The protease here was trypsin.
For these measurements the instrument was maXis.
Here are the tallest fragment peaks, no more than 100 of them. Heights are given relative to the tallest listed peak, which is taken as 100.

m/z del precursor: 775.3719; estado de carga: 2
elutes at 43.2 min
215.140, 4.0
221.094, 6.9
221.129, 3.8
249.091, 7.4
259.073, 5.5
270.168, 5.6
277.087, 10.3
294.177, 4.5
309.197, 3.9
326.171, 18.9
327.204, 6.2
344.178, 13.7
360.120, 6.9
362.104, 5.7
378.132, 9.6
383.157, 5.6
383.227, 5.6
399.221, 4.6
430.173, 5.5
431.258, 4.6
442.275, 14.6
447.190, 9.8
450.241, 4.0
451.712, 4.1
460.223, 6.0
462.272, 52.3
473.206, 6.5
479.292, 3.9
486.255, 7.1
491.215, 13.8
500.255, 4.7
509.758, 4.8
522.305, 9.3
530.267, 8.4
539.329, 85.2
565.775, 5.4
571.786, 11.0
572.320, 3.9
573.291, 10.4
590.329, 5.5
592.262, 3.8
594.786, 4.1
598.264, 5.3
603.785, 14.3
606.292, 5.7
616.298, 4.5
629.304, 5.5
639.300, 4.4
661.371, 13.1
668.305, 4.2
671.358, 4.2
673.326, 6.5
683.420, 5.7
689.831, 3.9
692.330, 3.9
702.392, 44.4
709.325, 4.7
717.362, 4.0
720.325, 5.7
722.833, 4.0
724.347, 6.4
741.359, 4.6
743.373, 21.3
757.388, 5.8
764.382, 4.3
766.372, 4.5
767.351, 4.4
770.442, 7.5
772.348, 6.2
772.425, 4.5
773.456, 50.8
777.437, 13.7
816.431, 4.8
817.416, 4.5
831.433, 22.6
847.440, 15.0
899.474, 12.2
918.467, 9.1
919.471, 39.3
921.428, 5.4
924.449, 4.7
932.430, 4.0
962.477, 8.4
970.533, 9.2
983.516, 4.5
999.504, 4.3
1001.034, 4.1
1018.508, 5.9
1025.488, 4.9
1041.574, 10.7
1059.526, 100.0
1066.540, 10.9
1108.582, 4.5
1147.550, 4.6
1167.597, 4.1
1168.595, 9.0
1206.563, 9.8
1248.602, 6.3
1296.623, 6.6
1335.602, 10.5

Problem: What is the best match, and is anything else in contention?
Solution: ITEM[+15.9949]PDWAQPAFK (high, 99%)

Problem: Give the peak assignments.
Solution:
294.177,y2
462.272,y4
590.329,y5
661.371,y6
847.440,y7
962.477,y8
1059.526,y9
530.267,y9^2+
1206.563,y10
603.785,y10^2+
1335.602,y11
668.305,y11^2+
215.140,b2
344.178,b3
491.215,b4
571.786,y10-64^2+
594.786,y10-18^2+
326.171,b3-18
473.206,b4-18
639.300,b6-64
743.373,p-64^2+
766.372,p-18^2+
360.120,int(M[+15.9949]PD)
378.132,int(TEM[+15.9949])
598.264,int(PDWAQ)

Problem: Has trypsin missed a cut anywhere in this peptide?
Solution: It has none.

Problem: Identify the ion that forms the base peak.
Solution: m/z 1059.526 corresponds to y9, i.e. the last 9 residues (PDWAQPAFK), charge 1+.